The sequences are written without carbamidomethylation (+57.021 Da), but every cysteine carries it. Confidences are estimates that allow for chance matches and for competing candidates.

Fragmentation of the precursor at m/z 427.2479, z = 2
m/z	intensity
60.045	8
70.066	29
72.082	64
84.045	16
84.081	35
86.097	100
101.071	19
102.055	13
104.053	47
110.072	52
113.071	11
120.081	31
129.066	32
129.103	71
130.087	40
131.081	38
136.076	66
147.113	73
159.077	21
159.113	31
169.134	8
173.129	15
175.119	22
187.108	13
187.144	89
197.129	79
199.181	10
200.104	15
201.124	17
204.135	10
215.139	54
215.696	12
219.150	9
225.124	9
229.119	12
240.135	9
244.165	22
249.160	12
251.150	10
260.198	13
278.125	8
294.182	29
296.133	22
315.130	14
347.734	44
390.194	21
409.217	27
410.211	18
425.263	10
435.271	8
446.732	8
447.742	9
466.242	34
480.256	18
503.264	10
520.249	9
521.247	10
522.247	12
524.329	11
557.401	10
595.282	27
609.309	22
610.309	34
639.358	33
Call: TLDVHLR
Assignment confidence: 95%
PTMs: none; Calculated monoisotopic mass: 852.4818 Da; Precursor error: -0.6 ppm; Bond coverage: 4 of 6; Residues the ladder does not order: T1-L2, H5-L6
What each peak is:
86.097,Imm-L/I
187.144,a2
197.129,b2-H2O
72.082,Imm-V
215.139,b2
110.072,Imm-H
639.358,y5
175.119,y1
524.329,y4
425.263,y3
Likely also present: SAHIALLK (2+), giving y1 147.113, b2 159.077, y2 260.198, b3 296.133, b4 409.217, b5 480.256, y5 557.401

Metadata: For digestion, trypsin was used. Run on Q Exactive HF-X, fragmented with HCD.